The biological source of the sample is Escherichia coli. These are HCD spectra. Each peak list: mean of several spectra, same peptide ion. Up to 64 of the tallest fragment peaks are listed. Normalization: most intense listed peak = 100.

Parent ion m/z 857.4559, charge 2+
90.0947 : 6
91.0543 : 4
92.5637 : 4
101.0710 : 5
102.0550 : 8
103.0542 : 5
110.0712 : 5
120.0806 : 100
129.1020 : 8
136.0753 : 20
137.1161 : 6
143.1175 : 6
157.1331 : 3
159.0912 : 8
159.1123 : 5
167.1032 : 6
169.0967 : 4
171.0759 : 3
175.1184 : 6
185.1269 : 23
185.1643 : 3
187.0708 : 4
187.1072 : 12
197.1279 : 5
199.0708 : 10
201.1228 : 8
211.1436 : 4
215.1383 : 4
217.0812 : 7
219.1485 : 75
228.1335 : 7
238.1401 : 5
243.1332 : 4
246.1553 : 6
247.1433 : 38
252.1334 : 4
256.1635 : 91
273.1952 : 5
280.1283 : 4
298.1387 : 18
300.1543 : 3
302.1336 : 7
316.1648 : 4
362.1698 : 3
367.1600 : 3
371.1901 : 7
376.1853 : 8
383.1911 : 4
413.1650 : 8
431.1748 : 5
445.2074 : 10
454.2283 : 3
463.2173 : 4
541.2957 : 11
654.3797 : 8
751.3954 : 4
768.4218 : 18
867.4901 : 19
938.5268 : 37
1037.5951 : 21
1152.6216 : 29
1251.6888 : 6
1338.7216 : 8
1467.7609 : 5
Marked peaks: 120.0806 [Imm-F], 256.1635 [y_2], 219.1485 [a_2], 247.1433 [b_2], 938.5268 [y_9], 1152.6216 [y_11], 185.1269 [y_1], 1037.5951 [y_10], 867.4901 [y_8], 768.4218 [y_7], 187.1072 [internal SV], 541.2957 [y_5], 199.0708 [internal ES-H2O], 445.2074 [b_4-H2O], 654.3797 [y_6], 1338.7216 [y_13], 376.1853 [b_3], 102.0550 [Imm-E], 371.1901 [y_3], 217.0812 [internal ES], 302.1336 [internal SVD], 228.1335 [internal NL], 1251.6888 [y_12], 159.1123 [internal SV-CO], 1467.7609 [y_14], 431.1748 [internal ESVD], 751.3954 [y_7-NH3], 463.2173 [b_4], 187.0708 [internal DA], 169.0967 [internal SV-H2O], 300.1543 [internal IDA]
Best hit: FVESVDVAVNLGIDAR[Label:13C(6)15N(4)]
ID confidence: 0.99
Matched intensity: 76%; Bonds covered: 13 of 15; Order not shown by the fragments: F1-V2, G12-I13